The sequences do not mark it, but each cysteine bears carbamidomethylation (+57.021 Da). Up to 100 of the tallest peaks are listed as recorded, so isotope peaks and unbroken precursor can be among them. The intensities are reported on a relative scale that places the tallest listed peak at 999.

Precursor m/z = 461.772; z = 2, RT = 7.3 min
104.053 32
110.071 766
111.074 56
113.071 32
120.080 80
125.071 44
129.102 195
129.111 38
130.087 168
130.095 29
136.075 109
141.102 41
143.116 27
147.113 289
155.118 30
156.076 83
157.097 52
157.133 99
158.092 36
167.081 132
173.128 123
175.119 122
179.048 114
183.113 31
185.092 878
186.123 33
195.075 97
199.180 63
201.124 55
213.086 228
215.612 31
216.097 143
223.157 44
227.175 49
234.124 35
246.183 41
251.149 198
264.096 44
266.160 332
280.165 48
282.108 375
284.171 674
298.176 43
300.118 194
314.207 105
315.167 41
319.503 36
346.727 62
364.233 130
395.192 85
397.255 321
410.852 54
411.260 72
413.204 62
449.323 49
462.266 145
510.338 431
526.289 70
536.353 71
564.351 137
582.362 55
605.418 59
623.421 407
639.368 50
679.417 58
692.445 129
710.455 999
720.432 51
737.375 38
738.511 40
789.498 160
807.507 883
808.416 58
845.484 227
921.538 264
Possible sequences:
1) DPSLLLHK, 99%
Formula: C42H71N11O12; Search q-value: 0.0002; Measured neutral mass: 921.529 Da
Peaks accounted for: 710.455 is y6 | 807.507 is y7 | 185.092 is a2 | 110.071 is imm H | 284.171 is y2 | 510.338 is y4 | 623.421 is y5 | 282.108 is b3-H2O | 266.160 is y2-H2O | 397.255 is y3 | 147.113 is y1 | 213.086 is b2 | 251.149 is LH internal | 129.102 is y1-H2O | 300.118 is b3 | 130.087 is y1-NH3 | 789.498 is y7-H2O | 364.233 is LLH internal | 692.445 is y6-H2O | 173.128 is SL-CO internal | 314.207 is SLL internal | 195.075 is b2-H2O | 395.192 is b4-H2O | 411.260 is PSLL internal | 526.289 is b5 | 199.180 is LL-CO internal | 346.727 is y6-H2O++ | 413.204 is b4 | 111.074 is imm H iso1 | 201.124 is SL internal | 639.368 is b6 | 227.175 is LL internal | 280.165 is PSL-H2O internal | 223.157 is LH-CO internal | 298.176 is PSL internal | 183.113 is SL-H2O internal

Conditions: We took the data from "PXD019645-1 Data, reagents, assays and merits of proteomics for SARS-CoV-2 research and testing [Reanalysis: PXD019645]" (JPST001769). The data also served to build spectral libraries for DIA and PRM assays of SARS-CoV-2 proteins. Digestion was done with trypsin. Instrument: Orbitrap Fusion Lumos.